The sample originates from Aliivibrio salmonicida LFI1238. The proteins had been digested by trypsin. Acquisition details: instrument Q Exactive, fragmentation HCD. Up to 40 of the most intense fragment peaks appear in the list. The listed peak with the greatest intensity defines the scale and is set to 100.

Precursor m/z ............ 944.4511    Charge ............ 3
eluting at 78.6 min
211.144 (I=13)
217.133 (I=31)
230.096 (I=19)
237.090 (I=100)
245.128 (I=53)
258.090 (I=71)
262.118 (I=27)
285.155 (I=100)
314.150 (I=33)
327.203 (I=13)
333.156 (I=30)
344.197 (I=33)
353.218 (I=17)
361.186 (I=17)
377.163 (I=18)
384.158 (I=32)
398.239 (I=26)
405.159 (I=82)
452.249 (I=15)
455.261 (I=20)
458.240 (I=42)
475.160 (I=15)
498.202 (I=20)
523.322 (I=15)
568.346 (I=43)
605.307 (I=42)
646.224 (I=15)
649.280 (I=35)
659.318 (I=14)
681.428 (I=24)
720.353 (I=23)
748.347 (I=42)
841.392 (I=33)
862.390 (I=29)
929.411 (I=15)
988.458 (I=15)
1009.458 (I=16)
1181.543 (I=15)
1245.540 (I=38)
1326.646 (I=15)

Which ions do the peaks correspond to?
237.090 y2; 285.155 b3; 333.156 int(NFA); 344.197 int(PFV); 361.186 int(FVN); 384.158 y3; 398.239 b4; 405.159 int(PC(+57.02)F); 455.261 b5; 458.240 int(PFVN); 475.160 int(NC(+57.02)AE); 498.202 y4; 568.346 b6; 605.307 int(PFVNF); 649.280 int(PC(+57.02)FPF); 681.428 b7; 748.347 int(PC(+57.02)FPFV); 841.392 y7; 988.458 y8; 1181.543 y10-64; 1245.540 y10; 1326.646 b13

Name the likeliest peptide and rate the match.
GVQIGLINC(+57.02)AENGFLPC(+57.02)FPFVNFAM(+15.99)
Chance of being right: 99%
Next best: none

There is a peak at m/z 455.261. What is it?
m/z: 455.261 | Ion: b5 | Description: the first 5 residues (GVQIG), charge 1+

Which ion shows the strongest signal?
m/z 237.090 is due to y2, that is, the last 2 residues (AM), charge 1+.

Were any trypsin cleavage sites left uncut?
Count: 0.

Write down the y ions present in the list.
y2, y3, y4, y7, y8 and y10.